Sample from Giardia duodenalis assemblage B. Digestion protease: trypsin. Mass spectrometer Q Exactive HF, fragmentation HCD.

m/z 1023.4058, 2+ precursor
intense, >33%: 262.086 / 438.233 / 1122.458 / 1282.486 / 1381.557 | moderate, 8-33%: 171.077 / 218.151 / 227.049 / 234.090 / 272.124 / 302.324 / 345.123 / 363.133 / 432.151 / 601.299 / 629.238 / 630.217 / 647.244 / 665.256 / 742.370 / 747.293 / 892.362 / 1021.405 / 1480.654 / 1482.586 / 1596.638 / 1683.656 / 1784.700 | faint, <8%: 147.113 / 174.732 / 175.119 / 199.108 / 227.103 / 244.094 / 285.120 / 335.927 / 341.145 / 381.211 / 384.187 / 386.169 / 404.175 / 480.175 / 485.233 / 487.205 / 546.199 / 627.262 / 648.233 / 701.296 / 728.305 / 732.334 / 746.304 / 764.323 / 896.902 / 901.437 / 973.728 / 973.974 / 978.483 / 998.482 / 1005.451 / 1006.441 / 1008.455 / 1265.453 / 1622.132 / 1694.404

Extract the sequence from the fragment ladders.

Precursor neutral mass is 2044.797 Da (m/z 1023.4058, charge state 2+).

Series: y; read from: C-terminus; start: water plus a proton (19.018):
y1 147.113: +128.095 = K
y2 218.151: +71.038 = A
y3 381.211: +163.060 = Y
y4 438.233: +57.022 = G
y5 601.299: +163.066 = Y
y6 732.334: +131.035 = M
y7 892.362: +160.028 = C(+57.02)
y8 1021.405: +129.043 = E
y9 1122.458: +101.053 = T
y10 1282.486: +160.028 = C(+57.02)
y11 1381.557: +99.071 = V
y12 1482.586: +101.029 = T
y13 1596.638: +114.052 = N
y14 1683.656: +87.018 = S
y15 1784.700: +101.044 = T
MH+ - last y ion: 261.10 = a gap that fits F + N (order open)

Start at 1.007 (a proton) and follow the b series from the N-terminus:
b2 262.086: +261.079 = a gap that fits C(+57.02) + T, or M(+15.99) + N (order open)
b3 363.133: +101.047 = T
b? 665.256: +302.123 = an open gap
b? 764.323: +99.067 = V

Combined: [261.079]TSNTVC[+57.0215]TEC[+57.0215]MYGYAK. These steps give only the mass of each gap.

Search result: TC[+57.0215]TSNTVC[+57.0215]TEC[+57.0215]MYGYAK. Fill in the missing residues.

261.079: TC[+57.0215], 261.078 by calculation
Calculated mass 2044.800 Da; observed 2044.797 Da.

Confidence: confident, 99%
Matched peaks: y10 1282.486, b2 262.086, y11 1381.557, y4 438.233, y9 1122.458, y5 601.299, y7 892.362, y12 1482.586, y2 218.151, y13 1596.638, y8 1021.405, y15 1784.700, b3 363.133, y14 1683.656, b6-H2O 647.244, a2 234.090, b7-NH3 747.293, b6 665.256, b3-H2O 345.123, b4-H2O 432.151, y3 381.211, b7-H2O 746.304, y1 147.113, b7 764.323, b5-H2O 546.199, y6 732.334, y10-NH3 1265.453, b6-NH3 648.233, int(TSNT) 404.175